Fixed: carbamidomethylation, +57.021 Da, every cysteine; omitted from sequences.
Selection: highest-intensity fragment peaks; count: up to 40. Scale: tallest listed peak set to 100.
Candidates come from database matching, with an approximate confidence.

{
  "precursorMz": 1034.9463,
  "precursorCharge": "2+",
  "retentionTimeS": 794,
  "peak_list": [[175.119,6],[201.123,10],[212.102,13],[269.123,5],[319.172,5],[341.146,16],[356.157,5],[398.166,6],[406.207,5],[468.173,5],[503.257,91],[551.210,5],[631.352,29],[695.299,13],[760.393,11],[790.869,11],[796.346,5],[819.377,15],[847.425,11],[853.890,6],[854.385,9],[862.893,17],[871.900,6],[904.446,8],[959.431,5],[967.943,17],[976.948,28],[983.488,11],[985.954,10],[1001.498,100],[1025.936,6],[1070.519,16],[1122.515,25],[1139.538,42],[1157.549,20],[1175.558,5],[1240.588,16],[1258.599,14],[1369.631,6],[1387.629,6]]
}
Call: EVSGPNETSS[Phospho]PGSEKPSGSR (confidence 95%)
PTMs: phosphorylation on S10 | Elemental formula: C79H130N25O38P | Mass error: +1.7 ppm | Share of listed intensity explained: 66% | Backbone bonds with an ion: 9 of 19 | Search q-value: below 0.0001 | Source protein: SRC kinase signaling inhibitor 1 (Srcin1, Q9QWI6) | Protein's organism: Mus musculus
Marked peaks:
ion	m/z
y1	175.119
a2	201.123
int. PN	212.102
int. GPN	269.123
y3	319.172
int. PNE	341.146
int. SGPN	356.157
int. GPNE	398.166
y4	406.207
y5	503.257
y6	631.352
b7-H2O	695.299
y7	760.393
b8-H2O	796.346
y8	847.425
y18-H3PO4²⁺	871.900
y9	904.446
y10-H2O	983.488
p-H3PO4²⁺	985.954
y10	1001.498
p-H2O²⁺	1025.936
y11-H3PO4	1070.519
y12-H3PO4	1157.549
y13-H3PO4	1258.599

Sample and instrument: In terms of species, the sample is from Mus musculus. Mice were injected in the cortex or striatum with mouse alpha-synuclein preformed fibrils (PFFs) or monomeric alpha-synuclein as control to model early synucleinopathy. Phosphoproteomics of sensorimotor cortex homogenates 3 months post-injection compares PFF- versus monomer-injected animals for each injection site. Conditions of this sample: strain: C57; material: sensorimotor cortex homogenate; treatment: alpha-synuclein preformed fibrils; time: 3 months post-injection; extract: phosphopeptide enrichment (PolyMAC). The sample was digested using trypsin. The measurements used Orbitrap Fusion Lumos as the mass spectrometer and HCD for fragmentation.